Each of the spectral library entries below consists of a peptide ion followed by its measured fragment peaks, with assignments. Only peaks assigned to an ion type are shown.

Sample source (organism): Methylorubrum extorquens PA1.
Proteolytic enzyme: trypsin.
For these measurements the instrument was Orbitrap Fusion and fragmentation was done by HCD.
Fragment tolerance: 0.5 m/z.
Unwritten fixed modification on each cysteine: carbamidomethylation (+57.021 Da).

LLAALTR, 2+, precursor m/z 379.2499
157.08 7 y(1)-H2O
175.11 15 y(1)
199.19 67 a(2)
227.21 17 b(2)
259.07 8 y(2)-NH3
276.16 3 y(2)
298.31 2 b(3)
389.21 9 y(3)
390.24 1 y(3)+i
460.25 22 y(4)
461.35 4 y(4)+i
514.37 6 y(5)-NH3
515.37 2 y(5)-NH3+i
531.35 100 y(5)
532.41 23 y(5)+i
644.43 16 y(6)
645.54 6 y(6)+i
Certainty: firm, 99%

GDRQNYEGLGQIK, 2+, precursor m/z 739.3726
129.13 29 y(1)-H2O
130.17 31 y(1)-NH3
136.08 15 Y immonium
147.12 32 y(1)
260.16 27 y(2)
329.15 15 b(3)
445.24 16 y(4)
615.46 13 y(6)
653.45 100 y(11)(2+)
744.58 14 y(7)
863.54 15 b(7)
920.47 33 b(8)
1033.62 22 b(9)
1090.58 21 b(10)
1218.64 53 b(11)
1219.56 23 b(11)+i
1331.69 14 b(12)
Certainty: firm, 99%

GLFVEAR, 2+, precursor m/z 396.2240
120.15 76 F immonium
143.13 100 a(2)
171.08 16 b(2)
175.08 24 y(1)
229.11 8 y(2)-NH3
246.12 45 y(2)
311.15 2 y(5)(2+)
318.05 4 b(3)
375.18 61 y(3)
376.08 8 y(3)+i
387.16 7 precursor-H2O(2+)
474.30 55 y(4)
475.26 10 y(4)+i
621.39 59 y(5)
622.44 19 y(5)+i
Certainty: firm, 99%

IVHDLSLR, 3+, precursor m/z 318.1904
110.25 48 H immonium
175.08 56 y(1)
185.19 5 a(2)
271.19 13 y(2)-NH3
288.22 17 y(2)
322.32 7 a(3)
332.23 9 b(3)-H2O
370.86 81 y(6)(2+)
375.30 32 y(3)
376.25 10 y(3)+i
420.17 10 y(7)(2+)
465.18 5 b(4)
488.30 58 y(4)
603.37 100 y(5)
604.33 49 y(5)+i
Certainty: firm, 99%

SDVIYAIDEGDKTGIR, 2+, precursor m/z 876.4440
175.13 11 y(1) or a(2)
203.05 8 b(2)
302.09 100 b(3)
345.25 16 y(3)
387.20 40 a(4)
415.21 35 b(4)
446.33 17 y(4)
550.34 15 a(5)
552.27 8 y(10)(2+)
574.37 27 y(5)
578.32 22 b(5)
587.97 19 y(11)(2+)
649.32 18 b(6)
669.49 70 y(12)(2+)
725.95 36 y(13)(2+)
746.49 40 y(7)
762.49 11 b(7)
775.52 26 y(14)(2+)
858.54 12 y(8)-NH3
867.65 27 precursor-H2O(2+)
990.47 73 y(9)
991.45 16 y(9)+i
1103.60 64 y(10)
1104.56 17 y(10)+i
1174.64 72 y(11)
1175.79 22 y(11)+i
1337.70 72 y(12)
1338.69 22 y(12)+i
Certainty: firm, 99%